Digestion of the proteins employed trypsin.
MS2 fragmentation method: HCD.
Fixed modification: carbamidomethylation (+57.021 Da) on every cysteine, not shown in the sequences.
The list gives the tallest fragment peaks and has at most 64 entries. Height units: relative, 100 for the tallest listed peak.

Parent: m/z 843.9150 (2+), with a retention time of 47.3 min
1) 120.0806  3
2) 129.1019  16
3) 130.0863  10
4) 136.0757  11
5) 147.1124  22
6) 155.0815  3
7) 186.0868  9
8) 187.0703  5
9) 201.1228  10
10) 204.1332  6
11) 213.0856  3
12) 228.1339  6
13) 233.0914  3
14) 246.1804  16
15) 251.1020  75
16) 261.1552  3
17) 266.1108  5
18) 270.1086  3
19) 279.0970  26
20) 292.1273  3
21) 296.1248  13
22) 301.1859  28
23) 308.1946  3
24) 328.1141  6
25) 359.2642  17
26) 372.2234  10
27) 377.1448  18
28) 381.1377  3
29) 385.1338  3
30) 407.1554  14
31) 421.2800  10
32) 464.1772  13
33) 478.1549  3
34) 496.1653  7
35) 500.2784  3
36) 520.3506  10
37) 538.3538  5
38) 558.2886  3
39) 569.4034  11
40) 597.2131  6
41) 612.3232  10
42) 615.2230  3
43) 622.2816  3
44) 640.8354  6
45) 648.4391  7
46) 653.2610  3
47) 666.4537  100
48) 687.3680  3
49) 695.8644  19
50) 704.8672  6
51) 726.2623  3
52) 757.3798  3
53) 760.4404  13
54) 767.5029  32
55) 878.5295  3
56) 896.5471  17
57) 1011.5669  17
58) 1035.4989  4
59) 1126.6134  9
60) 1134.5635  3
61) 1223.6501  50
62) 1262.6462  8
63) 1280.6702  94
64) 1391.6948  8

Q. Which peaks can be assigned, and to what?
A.
y1 +K	147.11
y2 +V	246.18
y3 +L	359.26
y5 +PL	569.40
y6 +P	666.45
y7 +T	767.50
y8 +E	896.55
y9 +D	1011.57
y11 +PD	1223.65
y11^2+	612.32
y12 +G	1280.67
y12^2+	640.84
y13^2+ +Q	704.87
b2 +DY	279.10
b3 +Q	407.16
b4 +G	464.18
y1-18	129.10
y1-17	130.09
y8-18	878.53
y13-17	1391.69
y13-18^2+	695.86
a2	251.10
int(GP)	155.08
int(QG)	186.09
int(PD)	213.09
int(GPD)	270.11
int(YQ)	292.13
int(PPL)	308.19
int(PDD)	328.11
int(GPDD)	385.13
int(PPLL)	421.28
int(PPLLV)	520.35
Imm-Y	136.08

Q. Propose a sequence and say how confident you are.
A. DYQGPDDETPPLLVK
P(correct): 99%
Other contenders: none

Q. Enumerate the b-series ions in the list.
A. b2, b3 and b4.

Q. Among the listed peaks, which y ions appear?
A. y1, y2, y3, y5, y6, y7, y8, y9, y11, y12 and y13.

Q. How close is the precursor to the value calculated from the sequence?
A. Compared with the calculated m/z (843.9147), the error amounts to +0.4 ppm.